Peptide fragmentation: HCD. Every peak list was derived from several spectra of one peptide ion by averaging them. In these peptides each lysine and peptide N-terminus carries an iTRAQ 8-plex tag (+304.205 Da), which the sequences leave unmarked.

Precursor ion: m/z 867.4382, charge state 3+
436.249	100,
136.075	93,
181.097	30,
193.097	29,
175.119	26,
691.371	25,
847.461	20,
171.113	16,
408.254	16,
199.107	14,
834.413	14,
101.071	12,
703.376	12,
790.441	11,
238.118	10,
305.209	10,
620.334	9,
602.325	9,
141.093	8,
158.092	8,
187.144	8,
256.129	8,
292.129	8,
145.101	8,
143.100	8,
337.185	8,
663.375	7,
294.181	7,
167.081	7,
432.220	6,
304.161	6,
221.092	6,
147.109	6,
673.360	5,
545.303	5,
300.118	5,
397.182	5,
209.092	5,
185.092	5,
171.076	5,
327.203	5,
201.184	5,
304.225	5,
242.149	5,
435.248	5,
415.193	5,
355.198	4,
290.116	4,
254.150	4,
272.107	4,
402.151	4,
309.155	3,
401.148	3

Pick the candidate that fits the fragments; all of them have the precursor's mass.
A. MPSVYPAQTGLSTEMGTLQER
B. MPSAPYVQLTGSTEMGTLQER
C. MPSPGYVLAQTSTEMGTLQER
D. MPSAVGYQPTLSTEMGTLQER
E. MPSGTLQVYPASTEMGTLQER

D, namely MPSAVGYQPTLSTEMGTLQER.

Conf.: firm
Ions assigned:
- 436.249: b1
- 136.075: imm. Y
- 181.097: PT-18 internal
- 193.097: GY-28 internal
- 175.119: y1
- 691.371: b4
- 847.461: b6
- 171.113: AV internal
- 408.254: a1
- 199.107: PT internal
- 834.413: y7
- 101.071: imm. Q
- 703.376: y6
- 790.441: b5
- 238.118: PSA-18 internal
- 305.209: tag ion
- 620.334: b3
- 602.325: b3-18
- 158.092: y1-17
- 256.129: PSA internal
- 292.129: YQ internal
- 663.375: a4
- 167.081: PS-18 internal
- 432.220: y3
- 304.161: y2
- 221.092: GY internal
- 673.360: b4-18
- 545.303: y4
- 185.092: PS internal
- 242.149: LQ internal
- 415.193: y3-17
- 355.198: PSAV internal
- 290.116: MGT internal
- 272.107: MGT-18 internal